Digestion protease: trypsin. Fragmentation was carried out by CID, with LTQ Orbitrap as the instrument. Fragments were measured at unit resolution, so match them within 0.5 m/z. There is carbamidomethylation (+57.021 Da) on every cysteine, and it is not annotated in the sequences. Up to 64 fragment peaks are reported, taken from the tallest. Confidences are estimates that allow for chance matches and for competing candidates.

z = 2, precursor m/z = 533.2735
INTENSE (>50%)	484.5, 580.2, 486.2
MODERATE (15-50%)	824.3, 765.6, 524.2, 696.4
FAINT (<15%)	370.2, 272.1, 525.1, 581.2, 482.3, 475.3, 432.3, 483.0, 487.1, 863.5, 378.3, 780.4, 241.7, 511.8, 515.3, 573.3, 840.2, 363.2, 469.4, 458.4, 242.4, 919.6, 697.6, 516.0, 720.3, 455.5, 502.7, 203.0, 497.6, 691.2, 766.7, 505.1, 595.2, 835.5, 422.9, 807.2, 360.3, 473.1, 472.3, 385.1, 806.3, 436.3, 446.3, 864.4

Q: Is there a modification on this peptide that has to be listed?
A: Yes. To be listed: phosphorylation on S7.

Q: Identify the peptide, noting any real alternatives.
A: {"KLPFPLS[+79.9663]PS": "99%"}

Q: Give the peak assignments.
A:
203.0  y2
272.1  y3-H3PO4
370.2  y3
385.1  y4-H3PO4
482.3  y5-H3PO4
483.0  y4
484.5  precursor-H3PO4(2+)
486.2  b4
487.1  b4 M+1
524.2  precursor-H2O(2+)
580.2  y5
581.2  y5 M+1
696.4  b6
697.6  b6 M+1
765.6  b7-H3PO4
766.7  b7-H3PO4 M+1
824.3  y7
863.5  b7
864.4  b7 M+1

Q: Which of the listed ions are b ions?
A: b4, b6 and b7.